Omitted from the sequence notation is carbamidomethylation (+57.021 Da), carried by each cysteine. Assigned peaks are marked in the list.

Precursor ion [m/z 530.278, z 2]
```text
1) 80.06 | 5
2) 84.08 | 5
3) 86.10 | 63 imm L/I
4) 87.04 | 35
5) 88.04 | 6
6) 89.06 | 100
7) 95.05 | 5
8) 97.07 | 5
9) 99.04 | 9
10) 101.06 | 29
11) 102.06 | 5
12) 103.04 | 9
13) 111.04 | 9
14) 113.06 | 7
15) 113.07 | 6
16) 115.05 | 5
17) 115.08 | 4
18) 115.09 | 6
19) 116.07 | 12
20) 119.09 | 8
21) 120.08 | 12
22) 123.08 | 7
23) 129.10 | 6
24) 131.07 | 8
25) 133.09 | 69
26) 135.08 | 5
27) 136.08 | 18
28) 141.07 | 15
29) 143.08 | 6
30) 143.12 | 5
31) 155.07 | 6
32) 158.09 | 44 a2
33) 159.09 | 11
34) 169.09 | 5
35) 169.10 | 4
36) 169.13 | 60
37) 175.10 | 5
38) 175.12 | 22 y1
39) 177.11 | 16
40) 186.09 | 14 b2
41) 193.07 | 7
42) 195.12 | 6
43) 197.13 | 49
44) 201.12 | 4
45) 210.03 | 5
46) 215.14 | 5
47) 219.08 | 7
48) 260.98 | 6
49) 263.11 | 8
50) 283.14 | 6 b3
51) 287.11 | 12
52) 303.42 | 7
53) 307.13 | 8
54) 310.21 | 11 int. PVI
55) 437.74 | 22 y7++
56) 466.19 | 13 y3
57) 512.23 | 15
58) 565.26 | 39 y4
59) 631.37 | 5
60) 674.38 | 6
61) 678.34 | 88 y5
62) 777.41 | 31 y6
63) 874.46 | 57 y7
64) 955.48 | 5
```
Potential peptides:
1. NAPVIVCMR [confident, 99%]
Modifications: only the fixed ones; Formula: C44H78N14O12S2; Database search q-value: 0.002; Species: Candidatus Nitrospira; Order taken from the database: N1-A2, C7-M8

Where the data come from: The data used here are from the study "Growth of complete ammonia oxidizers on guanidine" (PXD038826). organism=Candidatus Nitrospira inopinata. Proteomics of the comammox bacterium Nitrospira inopinata grown on guanidine or ammonium as sole substrate. The design compares protein expression between the two substrate treatments, with replicate cultures. Peptides were generated by digestion with trypsin. Acquisition details: instrument Q Exactive HF, fragmentation HCD.